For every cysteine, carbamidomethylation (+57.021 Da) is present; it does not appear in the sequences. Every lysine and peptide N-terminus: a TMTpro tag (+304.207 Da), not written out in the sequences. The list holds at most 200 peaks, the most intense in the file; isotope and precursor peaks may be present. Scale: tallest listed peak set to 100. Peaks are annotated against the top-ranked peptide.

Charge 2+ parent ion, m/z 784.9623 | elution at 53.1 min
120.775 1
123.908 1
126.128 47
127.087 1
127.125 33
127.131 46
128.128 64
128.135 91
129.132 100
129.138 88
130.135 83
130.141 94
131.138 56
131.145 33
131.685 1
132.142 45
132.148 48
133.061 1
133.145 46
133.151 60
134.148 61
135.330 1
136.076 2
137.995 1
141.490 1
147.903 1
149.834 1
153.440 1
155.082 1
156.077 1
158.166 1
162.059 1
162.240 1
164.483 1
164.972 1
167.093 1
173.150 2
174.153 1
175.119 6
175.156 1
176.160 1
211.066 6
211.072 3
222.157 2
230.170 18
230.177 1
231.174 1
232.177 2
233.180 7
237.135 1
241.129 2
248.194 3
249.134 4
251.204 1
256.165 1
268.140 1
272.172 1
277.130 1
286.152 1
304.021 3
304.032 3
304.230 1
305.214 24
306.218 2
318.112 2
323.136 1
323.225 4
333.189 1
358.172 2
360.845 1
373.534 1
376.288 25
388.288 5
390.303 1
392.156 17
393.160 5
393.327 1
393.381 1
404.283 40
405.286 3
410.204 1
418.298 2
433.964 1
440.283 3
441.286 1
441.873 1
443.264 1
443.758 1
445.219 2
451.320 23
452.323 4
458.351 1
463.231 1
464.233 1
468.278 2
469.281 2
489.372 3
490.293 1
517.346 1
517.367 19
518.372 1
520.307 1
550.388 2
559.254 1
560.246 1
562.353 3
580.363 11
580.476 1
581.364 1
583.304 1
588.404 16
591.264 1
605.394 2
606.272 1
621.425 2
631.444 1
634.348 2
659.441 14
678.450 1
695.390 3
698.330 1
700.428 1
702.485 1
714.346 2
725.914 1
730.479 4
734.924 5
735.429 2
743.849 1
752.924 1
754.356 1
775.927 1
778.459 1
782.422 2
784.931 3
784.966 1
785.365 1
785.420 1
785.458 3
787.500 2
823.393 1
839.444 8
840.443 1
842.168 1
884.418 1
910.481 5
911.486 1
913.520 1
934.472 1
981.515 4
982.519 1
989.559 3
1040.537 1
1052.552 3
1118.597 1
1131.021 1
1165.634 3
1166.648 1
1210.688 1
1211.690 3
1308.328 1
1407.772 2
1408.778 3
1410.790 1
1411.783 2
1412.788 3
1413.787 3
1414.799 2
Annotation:
451.320: y1 +K
580.363: y2 +E
695.390: y3 +D
782.422: y4 +S
839.444: y5 +G
910.481: y6 +A
981.515: y7 +A
1052.552: y8 +A
1165.634: y9 +I
404.283: b1 +V
517.367: b2 +I
588.404: b3 +A
659.441: b4 +A
730.479: b5 +A
787.500: b6 +G
989.559: b8 +SD
1118.597: b9 +E
562.353: y2-18
376.288: a1
489.372: a2
631.444: a4
702.485: a5
784.966: parent^2+
256.165: internal IAA
305.214: cleaved tag
126.128: reporter ion
127.125: reporter ion
127.131: reporter ion
128.128: reporter ion
128.135: reporter ion
129.132: reporter ion
129.138: reporter ion
130.135: reporter ion
130.141: reporter ion
131.138: reporter ion
131.145: reporter ion
132.142: reporter ion
132.148: reporter ion
133.145: reporter ion
133.151: reporter ion
134.148: reporter ion
306.218: cleaved tag M+1
405.286: b1 M+1
452.323: y1 M+1
518.372: b2 M+1
581.364: y2 M+1
840.443: y5 M+1
911.486: y6 M+1
982.519: y7 M+1
Best candidate: VIAAAGSDEK, probability 0.99
Modifications: only the fixed ones
Elemental formula: C56[13C]14H119N13[15N]4O22
Calculated mass: 1567.9067 Da
Error: +2.2 ppm
Intensity explained: 84%
Backbone bonds with an ion: 9 of 9
Observed mass: 1567.910 Da

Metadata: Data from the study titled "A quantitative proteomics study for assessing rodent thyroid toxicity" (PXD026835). The specimen is from Rattus norvegicus. Experimental condition: strain: Wistar (RjHan:WI), male; material: liver; fraction: 1. The protein sample was treated with trypsin for digestion. Spectra from Q Exactive HF, fragmentation method HCD.